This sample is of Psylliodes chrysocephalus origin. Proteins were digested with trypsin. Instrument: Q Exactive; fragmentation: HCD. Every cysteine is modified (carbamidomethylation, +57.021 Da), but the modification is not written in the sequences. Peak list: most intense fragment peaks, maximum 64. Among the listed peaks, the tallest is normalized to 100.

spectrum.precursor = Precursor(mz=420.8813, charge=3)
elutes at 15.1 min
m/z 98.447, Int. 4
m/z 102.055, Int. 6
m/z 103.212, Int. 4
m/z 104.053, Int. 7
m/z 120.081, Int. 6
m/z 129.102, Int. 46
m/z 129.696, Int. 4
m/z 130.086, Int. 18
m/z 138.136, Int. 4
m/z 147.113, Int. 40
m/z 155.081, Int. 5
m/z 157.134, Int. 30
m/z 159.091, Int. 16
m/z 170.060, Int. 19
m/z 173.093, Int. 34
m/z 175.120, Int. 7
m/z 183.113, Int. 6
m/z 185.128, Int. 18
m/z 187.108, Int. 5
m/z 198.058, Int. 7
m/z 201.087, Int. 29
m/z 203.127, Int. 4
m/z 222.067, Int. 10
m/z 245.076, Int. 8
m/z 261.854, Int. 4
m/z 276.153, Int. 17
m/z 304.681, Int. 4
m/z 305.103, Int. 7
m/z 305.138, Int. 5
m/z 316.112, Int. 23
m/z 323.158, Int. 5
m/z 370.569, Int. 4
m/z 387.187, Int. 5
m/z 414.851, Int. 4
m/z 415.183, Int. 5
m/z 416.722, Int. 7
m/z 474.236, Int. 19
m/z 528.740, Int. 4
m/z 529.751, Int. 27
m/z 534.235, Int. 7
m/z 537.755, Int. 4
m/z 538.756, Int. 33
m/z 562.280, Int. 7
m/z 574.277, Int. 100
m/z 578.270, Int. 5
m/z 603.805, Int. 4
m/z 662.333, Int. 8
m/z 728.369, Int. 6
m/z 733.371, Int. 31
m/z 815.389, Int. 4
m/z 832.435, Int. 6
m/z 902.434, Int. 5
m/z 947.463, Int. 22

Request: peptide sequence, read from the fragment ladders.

The 3+ precursor at m/z 420.8813 corresponds to a neutral mass of 1259.622 Da.

The y ions, taken from the C-terminus, build up from water plus a proton (19.018):
y1 147.113: +128.095 = K
y2 276.153: +129.040 = E
y4 534.235: +258.082 = a mass that would fit E + E
y5 662.333: +128.098 = K
y6 733.371: +71.038 = A
y7 832.435: +99.064 = V
y8 947.463: +115.028 = D
Intact peptide (MH+) less the final y ion: 313.17 = unidentified residues

Together the steps give [313.17]DVAK[258.082]EK, with each open stretch written as its mass.

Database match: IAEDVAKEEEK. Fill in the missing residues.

- IAE: calculated 313.164, observed 313.17
- EE: calculated 258.085, observed 258.082
Its calculated mass is 1259.625 Da, and the precursor gives 1259.622.

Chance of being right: 99%
Assignments: y10++ at 574.277; y1-H2O+ at 129.102; y1+ at 147.113; internal-AE-CO at 173.093; y9++ at 538.756; y6+ at 733.371; a2+ at 157.134; internal-AE at 201.087; y9-H2O++ at 529.751; internal-AED at 316.112; y8+ at 947.463; y8++ at 474.236; y1-NH3+ at 130.086; b2+ at 185.128; y2+ at 276.153; y5+ at 662.333; internal-ED at 245.076; y4+ at 534.235; y7++ at 416.722; y7+ at 832.435; imm. E at 102.055; y3-H2O+ at 387.187; y5-NH3++ at 323.158; internal-AEDV at 415.183